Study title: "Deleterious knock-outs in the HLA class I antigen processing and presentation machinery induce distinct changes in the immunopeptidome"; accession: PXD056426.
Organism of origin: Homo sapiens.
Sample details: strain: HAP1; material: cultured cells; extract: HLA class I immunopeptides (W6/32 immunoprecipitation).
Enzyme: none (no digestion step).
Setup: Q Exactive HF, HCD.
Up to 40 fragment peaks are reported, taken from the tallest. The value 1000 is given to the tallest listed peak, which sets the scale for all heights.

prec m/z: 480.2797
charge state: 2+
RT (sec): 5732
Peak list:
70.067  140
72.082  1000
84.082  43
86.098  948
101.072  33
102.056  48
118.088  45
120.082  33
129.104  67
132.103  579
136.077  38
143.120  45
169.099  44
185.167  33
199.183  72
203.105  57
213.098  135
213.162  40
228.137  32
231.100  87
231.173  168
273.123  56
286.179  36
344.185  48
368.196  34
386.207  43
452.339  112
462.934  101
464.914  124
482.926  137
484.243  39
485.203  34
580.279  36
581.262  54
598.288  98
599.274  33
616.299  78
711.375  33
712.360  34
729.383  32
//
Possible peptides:
- TEINSALVL, probability 75%
Observed mass: 958.545 Da
Assignments: 72.082 [imm. V], 86.098 [imm. L/I], 102.056 [imm. E], 132.103 [y1+], 203.105 [a2+], 213.162 [y2-H2O+], 228.137 [internal IN], 231.100 [b2+], 231.173 [y2+], 273.123 [internal NSA], 344.185 [b3+], 386.207 [internal INSA], 598.288 [b6-H2O+], 599.274 [b6-NH3+], 616.299 [b6+], 711.375 [b7-H2O+], 712.360 [b7-NH3+], 729.383 [b7+]